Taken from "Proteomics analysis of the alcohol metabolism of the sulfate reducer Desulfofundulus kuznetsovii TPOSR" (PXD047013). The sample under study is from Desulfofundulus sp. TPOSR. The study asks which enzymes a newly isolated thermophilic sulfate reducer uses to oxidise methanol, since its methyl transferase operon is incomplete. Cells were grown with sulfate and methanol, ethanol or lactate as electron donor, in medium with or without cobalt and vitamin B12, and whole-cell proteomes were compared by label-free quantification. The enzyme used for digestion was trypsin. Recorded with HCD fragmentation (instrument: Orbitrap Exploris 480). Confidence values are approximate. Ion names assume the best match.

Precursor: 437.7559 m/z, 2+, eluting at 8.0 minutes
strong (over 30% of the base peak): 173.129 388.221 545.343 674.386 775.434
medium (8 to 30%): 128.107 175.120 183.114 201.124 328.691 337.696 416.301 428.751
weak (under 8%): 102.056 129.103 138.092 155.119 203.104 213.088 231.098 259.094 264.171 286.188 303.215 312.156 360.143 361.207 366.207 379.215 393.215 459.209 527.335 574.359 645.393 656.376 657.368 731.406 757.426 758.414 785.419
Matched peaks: [(674.386, "y(5)"), (775.434, "y(6)"), (388.221, "y(6)++"), (545.343, "y(4)"), (173.129, "a(2)"), (201.124, "b(2)"), (328.691, "y(5)-H2O++"), (416.301, "y(3)"), (175.120, "y(1)"), (183.114, "b(2)-H2O"), (428.751, "precursor-H2O++"), (337.696, "y(5)++"), (379.215, "y(6)-H2O++"), (203.104, "int. TE-CO"), (656.376, "y(5)-H2O"), (231.098, "int. TE"), (757.426, "y(6)-H2O"), (303.215, "y(2)"), (312.156, "b(3)-H2O"), (758.414, "y(6)-NH3"), (102.056, "immonium E"), (360.143, "int. TEE"), (527.335, "y(4)-H2O"), (259.094, "int. EE"), (213.088, "int. TE-H2O"), (264.171, "y(4)-H2O++"), (286.188, "y(2)-NH3"), (459.209, "b(4)")]
Rank 1: VTEELKR - very high
Chemical formula: C37H67N11O13
Calculated monoisotopic mass: 873.4920 Da
Precursor mass error: +6.0 ppm
Intensity explained: 90%
Cleavages seen: 6 of 6
Order not shown by the fragments: none